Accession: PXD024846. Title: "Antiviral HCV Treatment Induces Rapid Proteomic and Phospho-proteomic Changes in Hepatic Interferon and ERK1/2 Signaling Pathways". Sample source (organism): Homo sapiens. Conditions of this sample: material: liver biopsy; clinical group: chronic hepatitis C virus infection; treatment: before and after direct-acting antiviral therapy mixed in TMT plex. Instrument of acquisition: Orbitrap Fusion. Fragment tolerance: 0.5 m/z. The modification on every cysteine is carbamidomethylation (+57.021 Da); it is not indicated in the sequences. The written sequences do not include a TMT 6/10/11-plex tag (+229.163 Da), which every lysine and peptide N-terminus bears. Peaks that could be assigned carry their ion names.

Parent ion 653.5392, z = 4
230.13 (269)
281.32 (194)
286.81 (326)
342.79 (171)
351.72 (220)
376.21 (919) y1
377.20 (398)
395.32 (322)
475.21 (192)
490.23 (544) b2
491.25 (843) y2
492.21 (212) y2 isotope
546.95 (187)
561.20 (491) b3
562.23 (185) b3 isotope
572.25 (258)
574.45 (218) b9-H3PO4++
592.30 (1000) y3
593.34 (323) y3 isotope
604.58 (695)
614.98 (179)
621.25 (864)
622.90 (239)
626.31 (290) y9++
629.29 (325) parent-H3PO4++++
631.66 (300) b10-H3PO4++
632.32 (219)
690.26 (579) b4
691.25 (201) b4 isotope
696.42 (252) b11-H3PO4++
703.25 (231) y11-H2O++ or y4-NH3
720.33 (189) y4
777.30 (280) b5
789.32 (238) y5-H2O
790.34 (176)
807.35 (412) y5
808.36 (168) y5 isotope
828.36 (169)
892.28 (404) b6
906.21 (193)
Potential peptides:
  M(+15.99)LAESDES(+79.97)GDEESVSQTDK - 80%
  M(+15.99)LAES(+79.97)DESGDEESVSQTDK - 10%
Localization is not certain.
Species: Homo sapiens